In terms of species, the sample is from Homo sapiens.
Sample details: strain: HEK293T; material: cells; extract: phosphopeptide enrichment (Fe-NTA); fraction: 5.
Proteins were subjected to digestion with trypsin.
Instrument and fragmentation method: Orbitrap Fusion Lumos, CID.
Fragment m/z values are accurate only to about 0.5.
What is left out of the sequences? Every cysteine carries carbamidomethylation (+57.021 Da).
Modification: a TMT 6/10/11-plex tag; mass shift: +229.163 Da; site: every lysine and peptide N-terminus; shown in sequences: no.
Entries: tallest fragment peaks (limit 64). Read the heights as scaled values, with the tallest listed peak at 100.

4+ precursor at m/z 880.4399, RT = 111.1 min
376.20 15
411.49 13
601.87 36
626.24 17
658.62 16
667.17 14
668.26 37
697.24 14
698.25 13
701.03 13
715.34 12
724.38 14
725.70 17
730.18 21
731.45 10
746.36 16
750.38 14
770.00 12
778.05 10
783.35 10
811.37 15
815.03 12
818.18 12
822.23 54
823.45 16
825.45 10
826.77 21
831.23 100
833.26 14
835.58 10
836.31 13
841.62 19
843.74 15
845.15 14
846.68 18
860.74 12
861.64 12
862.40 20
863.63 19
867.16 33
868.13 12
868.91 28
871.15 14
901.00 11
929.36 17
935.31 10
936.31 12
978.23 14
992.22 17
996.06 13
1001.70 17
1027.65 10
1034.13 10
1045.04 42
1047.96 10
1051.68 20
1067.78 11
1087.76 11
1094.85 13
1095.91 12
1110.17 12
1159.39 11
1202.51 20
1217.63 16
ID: GPGQVPTATS(ph)ALSLELQEVEPLGLPQAS(ph)PSR [25%] or GPGQVPTATSALS(ph)LELQEVEPLGLPQAS(ph)PSR [20%] or GPGQVPT(ph)ATSALSLELQEVEPLGLPQAS(ph)PSR [15%] or GPGQVPTAT(ph)SALSLELQEVEPLGLPQAS(ph)PSR [10%]
The site of the modification is ambiguous.
Peak assignments under the best match: 601.87 -> y11^2+ | 668.26 -> b5 | 822.23 -> y7 | 901.00 -> y16^2+ | 935.31 -> y8 | 992.22 -> y9 | 996.06 -> b18-98^2+ | 1045.04 -> b18^2+ | 1110.17 -> b20-98^2+ | 1202.51 -> y11